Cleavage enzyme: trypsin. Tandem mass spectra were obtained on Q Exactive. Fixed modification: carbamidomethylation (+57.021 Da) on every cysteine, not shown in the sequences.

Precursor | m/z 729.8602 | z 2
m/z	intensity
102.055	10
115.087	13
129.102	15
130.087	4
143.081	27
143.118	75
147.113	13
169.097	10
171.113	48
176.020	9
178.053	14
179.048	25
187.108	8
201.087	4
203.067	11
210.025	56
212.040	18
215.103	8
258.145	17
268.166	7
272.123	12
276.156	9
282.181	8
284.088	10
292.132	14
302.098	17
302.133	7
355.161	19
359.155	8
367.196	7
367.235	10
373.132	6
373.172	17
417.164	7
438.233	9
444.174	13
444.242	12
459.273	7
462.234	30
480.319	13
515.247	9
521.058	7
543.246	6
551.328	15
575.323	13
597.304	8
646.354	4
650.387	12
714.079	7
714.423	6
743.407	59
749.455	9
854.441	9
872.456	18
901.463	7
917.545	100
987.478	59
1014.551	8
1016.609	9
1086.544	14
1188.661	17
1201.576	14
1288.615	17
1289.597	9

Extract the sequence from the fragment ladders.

A precursor at m/z 729.8602 with charge 2+ means a neutral mass of 1457.706 Da.

Reading from the C-terminal end, the y series starts at water plus a proton (19.018):
y1 147.113: +128.095 = K
y2 276.156: +129.043 = E
y3 462.234: +186.078 = W
y4 575.323: +113.089 = L/I
y5 646.354: +71.031 = A
y6 743.407: +97.053 = P
y7 872.456: +129.049 = E
y8 987.478: +115.022 = D
y9 1086.544: +99.066 = V
y10 1201.576: +115.032 = D
y11 1288.615: +87.039 = S
Whole peptide (MH+) minus the last y ion: 170.10 = a gap that may be A + V, or G + L/I (this step gives no order)

The b series goes from the N-terminus, and its starting value is a proton (1.007):
b2 171.113: +170.106 = a gap that may be A + V, or G + L/I (this step gives no order)
b3 258.145: +87.032 = S
b4 373.172: +115.027 = D

These steps get as far as [gap 170.106]SDVDEPALWEK, leaving the gaps open. L = Leu or Ile.

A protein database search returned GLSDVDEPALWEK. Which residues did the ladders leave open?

- GL: calculated 170.106, observed 170.106
Its calculated mass is 1457.704 Da, and the precursor gives 1457.706.

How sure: near certain
Matched peaks: 147.113: y(1); 276.156: y(2); 462.234: y(3); 575.323: y(4); 646.354: y(5); 743.407: y(6); 872.456: y(7); 987.478: y(8); 1086.544: y(9); 1201.576: y(10); 1288.615: y(11); 171.113: b(2); 258.145: b(3); 373.172: b(4); 129.102: y(1)-H2O; 130.087: y(1)-NH3; 854.441: y(7)-H2O; 355.161: b(4)-H2O; 143.118: a(2); 169.097: int(PA); 187.108: int(DV-CO); 203.067: int(SD); 215.103: int(DV); 282.181: int(PAL); 302.133: int(SDV); 417.164: int(SDVD); 597.304: int(PALWE); 102.055: imm(E)
Probably mixed in: AAEGDVPAVVLAYGK, charge 2, m/z 730.39; its peaks: 143.081: b(2); 272.123: b(3); 367.196: y(3); 438.233: y(4); 444.174: b(5); 650.387: y(6); 749.455: y(7); 917.545: y(9); 1016.609: y(10); 1188.661: y(12)